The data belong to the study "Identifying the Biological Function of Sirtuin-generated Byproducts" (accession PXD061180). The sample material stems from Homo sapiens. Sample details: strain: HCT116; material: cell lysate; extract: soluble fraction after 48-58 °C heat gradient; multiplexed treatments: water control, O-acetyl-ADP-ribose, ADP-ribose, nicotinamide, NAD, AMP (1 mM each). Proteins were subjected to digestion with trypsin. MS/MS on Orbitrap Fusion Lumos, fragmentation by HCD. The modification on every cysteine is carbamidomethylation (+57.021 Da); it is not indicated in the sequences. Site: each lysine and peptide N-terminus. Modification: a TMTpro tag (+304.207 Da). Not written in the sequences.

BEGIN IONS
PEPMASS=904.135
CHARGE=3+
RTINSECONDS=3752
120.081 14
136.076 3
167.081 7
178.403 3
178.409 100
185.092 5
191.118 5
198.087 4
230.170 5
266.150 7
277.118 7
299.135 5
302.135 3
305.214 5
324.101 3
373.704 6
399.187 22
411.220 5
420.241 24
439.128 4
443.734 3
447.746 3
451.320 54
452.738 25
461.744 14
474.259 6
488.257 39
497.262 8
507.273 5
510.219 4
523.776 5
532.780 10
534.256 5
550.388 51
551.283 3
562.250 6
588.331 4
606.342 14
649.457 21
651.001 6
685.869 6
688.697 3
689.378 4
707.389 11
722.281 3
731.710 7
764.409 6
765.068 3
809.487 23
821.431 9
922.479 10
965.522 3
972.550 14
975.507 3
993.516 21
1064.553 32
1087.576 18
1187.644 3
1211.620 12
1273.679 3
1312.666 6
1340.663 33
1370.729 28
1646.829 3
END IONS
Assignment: N(deam)SVTGGTAAFEPSVDYCVVK, 0.99
Formula: C107[13C]14H190N24[15N]4O39S; Explained intensity: 63%; Backbone bonds with an ion: 18 of 19; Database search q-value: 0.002; Precursor neutral mass: 2709.383 Da
Ion assignments:
451.320  y(1)
550.388  y(2)
1340.663  b(11)
1064.553  b(9)
1370.729  y(9)
420.241  b(1)
809.487  y(4)
399.187  PSVD internal
649.457  y(3)
993.516  b(8)
1087.576  y(6)
120.081  Imm-F
972.550  y(5)
606.342  b(3)
1211.620  b(10)
707.389  b(4)
922.479  b(7)
821.431  b(6)
277.118  FE internal
167.081  PS-H2O internal
685.869  y(9)^2
1312.666  a(11)
562.250  PSVDY internal
764.409  b(5)
185.092  PS internal
507.273  b(2)
305.214  cleaved tag
588.331  b(3)-H2O
689.378  b(4)-H2O
439.128  DYC internal
1646.829  y(11)
1273.679  y(8)
324.101  YC internal
136.076  Imm-Y
965.522  a(8)
975.507  b(8)-H2O
722.281  PSVDYC internal
302.135  SVD internal